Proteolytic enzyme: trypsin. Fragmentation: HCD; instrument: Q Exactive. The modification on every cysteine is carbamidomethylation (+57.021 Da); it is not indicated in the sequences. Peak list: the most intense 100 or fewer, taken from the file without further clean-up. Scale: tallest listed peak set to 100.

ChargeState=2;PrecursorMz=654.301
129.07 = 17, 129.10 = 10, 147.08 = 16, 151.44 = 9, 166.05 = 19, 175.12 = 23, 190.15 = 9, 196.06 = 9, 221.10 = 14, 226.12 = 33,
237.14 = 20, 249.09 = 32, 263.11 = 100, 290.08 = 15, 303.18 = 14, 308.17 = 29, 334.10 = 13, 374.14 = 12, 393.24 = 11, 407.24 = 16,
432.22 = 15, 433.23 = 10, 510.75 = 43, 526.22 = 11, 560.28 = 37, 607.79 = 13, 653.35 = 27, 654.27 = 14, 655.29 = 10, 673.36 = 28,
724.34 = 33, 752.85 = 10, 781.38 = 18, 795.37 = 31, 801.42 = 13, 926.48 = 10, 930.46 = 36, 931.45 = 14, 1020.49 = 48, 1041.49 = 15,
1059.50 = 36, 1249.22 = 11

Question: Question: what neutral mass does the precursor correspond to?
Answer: 1306.587 Da, calculated as (m/z − 1.00728) × 2.

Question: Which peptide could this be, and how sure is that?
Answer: M[Oxidation]TEEQIQEQR, 0.99

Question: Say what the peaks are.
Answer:
175.12: y1
221.10: a2
249.09: b2
303.18: y2
432.22: y3
560.28: y4
673.36: y5
801.42: y6
930.46: y7
1041.49: y8-H2O
1059.50: y8

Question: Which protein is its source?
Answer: AAA+ ATPase domain-containing protein (AXG93_1154s1590, A0A176WS87), residues 195 to 204 (shared; other genes: 1).